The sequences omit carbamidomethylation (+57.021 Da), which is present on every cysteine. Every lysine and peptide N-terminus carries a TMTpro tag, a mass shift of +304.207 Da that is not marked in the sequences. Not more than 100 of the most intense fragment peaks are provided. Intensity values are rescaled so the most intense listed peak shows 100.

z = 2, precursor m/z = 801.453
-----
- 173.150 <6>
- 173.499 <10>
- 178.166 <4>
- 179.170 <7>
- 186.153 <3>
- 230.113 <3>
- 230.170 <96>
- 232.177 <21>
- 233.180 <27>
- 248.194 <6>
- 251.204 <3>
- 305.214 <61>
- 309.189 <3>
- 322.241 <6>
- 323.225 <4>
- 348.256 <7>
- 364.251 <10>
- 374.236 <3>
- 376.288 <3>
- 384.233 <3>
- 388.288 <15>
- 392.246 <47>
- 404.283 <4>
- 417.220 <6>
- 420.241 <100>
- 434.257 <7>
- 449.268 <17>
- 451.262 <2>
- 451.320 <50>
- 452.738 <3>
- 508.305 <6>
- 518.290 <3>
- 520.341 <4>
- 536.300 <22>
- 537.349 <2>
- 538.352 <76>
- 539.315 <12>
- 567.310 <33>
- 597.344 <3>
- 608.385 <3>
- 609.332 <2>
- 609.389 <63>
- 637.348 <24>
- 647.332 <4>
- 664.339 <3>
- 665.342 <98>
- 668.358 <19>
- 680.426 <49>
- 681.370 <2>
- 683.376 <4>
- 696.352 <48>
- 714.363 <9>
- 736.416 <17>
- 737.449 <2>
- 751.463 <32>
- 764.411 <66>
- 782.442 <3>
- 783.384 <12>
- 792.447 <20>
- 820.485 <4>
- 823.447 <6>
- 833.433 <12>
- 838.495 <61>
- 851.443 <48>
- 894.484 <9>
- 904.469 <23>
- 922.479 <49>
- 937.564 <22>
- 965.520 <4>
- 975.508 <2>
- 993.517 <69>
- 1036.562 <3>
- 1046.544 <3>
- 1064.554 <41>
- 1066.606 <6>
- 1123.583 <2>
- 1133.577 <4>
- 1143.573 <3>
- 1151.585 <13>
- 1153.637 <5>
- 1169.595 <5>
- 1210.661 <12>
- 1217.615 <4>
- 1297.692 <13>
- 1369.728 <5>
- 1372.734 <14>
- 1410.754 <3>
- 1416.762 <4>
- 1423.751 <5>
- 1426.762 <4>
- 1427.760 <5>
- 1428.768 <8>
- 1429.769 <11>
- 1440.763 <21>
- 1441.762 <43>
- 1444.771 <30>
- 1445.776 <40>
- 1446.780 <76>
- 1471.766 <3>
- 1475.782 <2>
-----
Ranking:
* SGSEVSAAASK: 0.99
PTMs: only the fixed ones
Theoretical neutral mass: 1600.8917 Da
Matched intensity: 57%
Protein match: IQ motif and SEC7 domain-containing protein 3 (Iqsec3, Q76M68)
Position in protein: 611-621
Species: Rattus norvegicus
Order taken from the database: none
Annotation: 451.320 is y1; 538.352 is y2; 609.389 is y3; 680.426 is y4; 751.463 is y5; 838.495 is y6; 937.564 is y7; 1066.606 is y8; 1153.637 is y9; 1210.661 is y10; 392.246 is b1; 449.268 is b2; 536.300 is b3; 665.342 is b4; 764.411 is b5; 851.443 is b6; 922.479 is b7; 993.517 is b8; 1064.554 is b9; 1151.585 is b10; 520.341 is y2-H2O; 820.485 is y6-H2O; 518.290 is b3-H2O; 647.332 is b4-H2O; 833.433 is b6-H2O; 904.469 is b7-H2O; 975.508 is b8-H2O; 1046.544 is b9-H2O; 1133.577 is b10-H2O; 364.251 is a1; 508.305 is a3; 637.348 is a4; 736.416 is a5; 823.447 is a6; 894.484 is a7; 965.520 is a8; 1036.562 is a9; 1123.583 is a10; 792.447 is p-H2O²⁺; 230.113 is int. SAA; 305.214 is intact tag

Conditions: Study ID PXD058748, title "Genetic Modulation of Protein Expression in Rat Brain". organism=Rattus norvegicus. Sample conditions: material: whole brain. Digestion of the proteins employed trypsin. Peptides were fragmented with HCD and the spectra were recorded on Orbitrap Fusion.